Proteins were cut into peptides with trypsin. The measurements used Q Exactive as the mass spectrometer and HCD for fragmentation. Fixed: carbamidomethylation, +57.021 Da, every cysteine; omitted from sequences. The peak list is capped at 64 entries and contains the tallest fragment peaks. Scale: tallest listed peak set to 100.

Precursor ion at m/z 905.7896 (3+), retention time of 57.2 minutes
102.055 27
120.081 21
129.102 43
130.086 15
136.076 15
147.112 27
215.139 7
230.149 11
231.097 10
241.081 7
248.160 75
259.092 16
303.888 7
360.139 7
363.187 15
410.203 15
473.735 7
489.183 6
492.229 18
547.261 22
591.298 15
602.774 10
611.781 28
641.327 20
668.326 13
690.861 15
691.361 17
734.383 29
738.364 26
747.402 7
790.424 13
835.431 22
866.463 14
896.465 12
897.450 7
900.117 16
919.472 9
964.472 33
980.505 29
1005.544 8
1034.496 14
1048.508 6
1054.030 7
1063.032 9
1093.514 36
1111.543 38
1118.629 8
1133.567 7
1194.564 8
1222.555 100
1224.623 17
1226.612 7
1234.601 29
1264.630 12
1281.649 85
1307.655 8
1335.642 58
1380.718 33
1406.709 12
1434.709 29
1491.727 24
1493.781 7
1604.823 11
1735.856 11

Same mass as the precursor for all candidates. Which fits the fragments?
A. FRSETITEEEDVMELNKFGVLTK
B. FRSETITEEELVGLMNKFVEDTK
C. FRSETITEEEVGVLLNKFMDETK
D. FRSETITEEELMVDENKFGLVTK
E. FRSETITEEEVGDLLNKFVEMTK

(B)

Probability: 0.99
Ion assignments:
y1: 147.112
y2: 248.160
y3: 363.187
y4: 492.229
y5: 591.298
y6: 738.364
y7: 866.463
y8: 980.505
y9: 1111.543
y10: 1224.623
y11: 1281.649
y11(2+): 641.327
y12: 1380.718
y12(2+): 690.861
y13(2+): 747.402
b6: 734.383
b7: 835.431
b8: 964.472
b9: 1093.514
b9(2+): 547.261
b10: 1222.555
b10(2+): 611.781
b11: 1335.642
b11(2+): 668.326
b12: 1434.709
b13: 1491.727
b14: 1604.823
b15: 1735.856
b18(2+): 1063.032
b21(2+): 1234.601
y1-H2O: 129.102
y1-NH3: 130.086
y2-H2O: 230.149
y11-NH3: 1264.630
b8-H2O(2+): 473.735
b10-H2O(2+): 602.774
b18-H2O(2+): 1054.030
a10: 1194.564
a12: 1406.709
precursor-NH3(3+): 900.117
internal-TI: 215.139
internal-ET: 231.097
internal-EE-H2O: 241.081
internal-EE: 259.092
internal-TEE: 360.139
internal-TEEE: 489.183
immonium E: 102.055
immonium F: 120.081
y12(2+) M+1: 691.361